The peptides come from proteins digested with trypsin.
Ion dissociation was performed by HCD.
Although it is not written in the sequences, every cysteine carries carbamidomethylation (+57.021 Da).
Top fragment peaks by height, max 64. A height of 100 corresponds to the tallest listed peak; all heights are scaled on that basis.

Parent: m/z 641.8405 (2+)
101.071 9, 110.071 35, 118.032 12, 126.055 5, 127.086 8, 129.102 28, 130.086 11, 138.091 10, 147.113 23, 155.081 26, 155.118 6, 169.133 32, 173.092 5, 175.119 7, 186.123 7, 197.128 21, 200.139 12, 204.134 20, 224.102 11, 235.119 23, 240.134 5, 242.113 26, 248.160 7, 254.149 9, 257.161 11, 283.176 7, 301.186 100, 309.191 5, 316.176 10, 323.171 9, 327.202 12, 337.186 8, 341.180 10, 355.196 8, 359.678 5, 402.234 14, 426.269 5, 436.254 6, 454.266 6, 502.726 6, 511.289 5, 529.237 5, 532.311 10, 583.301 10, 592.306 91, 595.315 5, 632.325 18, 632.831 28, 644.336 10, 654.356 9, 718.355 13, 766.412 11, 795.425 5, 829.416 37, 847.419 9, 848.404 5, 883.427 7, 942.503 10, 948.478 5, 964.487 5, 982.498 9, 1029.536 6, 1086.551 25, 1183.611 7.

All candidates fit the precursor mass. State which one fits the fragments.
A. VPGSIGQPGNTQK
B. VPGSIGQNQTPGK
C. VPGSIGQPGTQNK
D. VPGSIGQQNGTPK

Option B.

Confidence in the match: 99%
Peaks accounted for: immonium Q = 101.071, int(PG-CO) = 127.086, y1-H2O = 129.102, y1-NH3 = 130.086, y1 = 147.113, int(PG) = 155.081, a2 = 169.133, y2-H2O = 186.123, b2 = 197.128, y2 = 204.134, int(PGS-H2O) = 224.102, int(PGS) = 242.113, b3 = 254.149, y3-H2O = 283.176, y3 = 301.186, b4-H2O = 323.171, b4 = 341.180, int(PGSI) = 355.196, y4 = 402.234, a5 = 426.269, b5-H2O = 436.254, b5 = 454.266, b6 = 511.289, y12-H2O++ = 583.301, y12++ = 592.306, p-H2O++ = 632.831, y6 = 644.336, y8 = 829.416, y9 = 942.503, b10-H2O = 964.487, b10 = 982.498, y10 = 1029.536, y11 = 1086.551, y12 = 1183.611